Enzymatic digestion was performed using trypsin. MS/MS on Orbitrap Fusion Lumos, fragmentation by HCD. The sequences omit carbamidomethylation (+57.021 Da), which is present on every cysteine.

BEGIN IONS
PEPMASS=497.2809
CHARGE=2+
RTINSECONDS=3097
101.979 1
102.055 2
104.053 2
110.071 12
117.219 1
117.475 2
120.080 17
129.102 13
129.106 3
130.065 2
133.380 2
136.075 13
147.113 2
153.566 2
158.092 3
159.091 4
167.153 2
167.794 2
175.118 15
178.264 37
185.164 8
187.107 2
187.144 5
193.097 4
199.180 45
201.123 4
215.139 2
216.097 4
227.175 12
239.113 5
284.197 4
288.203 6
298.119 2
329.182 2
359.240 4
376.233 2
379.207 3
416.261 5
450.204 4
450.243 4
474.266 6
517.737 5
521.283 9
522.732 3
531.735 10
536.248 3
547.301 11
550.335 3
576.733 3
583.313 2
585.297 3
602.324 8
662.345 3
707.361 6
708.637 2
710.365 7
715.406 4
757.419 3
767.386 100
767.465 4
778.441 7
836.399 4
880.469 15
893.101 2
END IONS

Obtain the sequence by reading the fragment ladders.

Precursor m/z = 497.2809, charge = 2+, neutral mass = 992.547 Da.

From a start of water plus a proton (19.018), the y ions read from the C-terminal end:
y1 175.118: +156.100 = R
y2 288.203: +113.085 = L/I
y3 416.261: +128.058 = Q
y4 547.301: +131.040 = M
y5 710.365: +163.064 = Y
y6 767.386: +57.021 = G
y7 880.469: +113.083 = L/I
What is left from the last y ion to MH+: 113.09 = L/I

b series from the N-terminal end, starting value H+ (1.007):
b2 227.175: +226.168 = maybe L/I + L/I
b3 284.197: +57.022 = G

The matched peptide is LLGYMQLR, calculated mass 992.548 Da. The steps do not tell L from I, so the letters chosen there are not shown by the ladders.

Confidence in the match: 99%
Peak labels:
767.386 y6
199.180 a2
175.118 y1
880.469 y7
136.075 Y immonium
227.175 b2
547.301 y4
710.365 y5
288.203 y2
416.261 y3
284.197 b3
158.092 y1-17
104.053 M immonium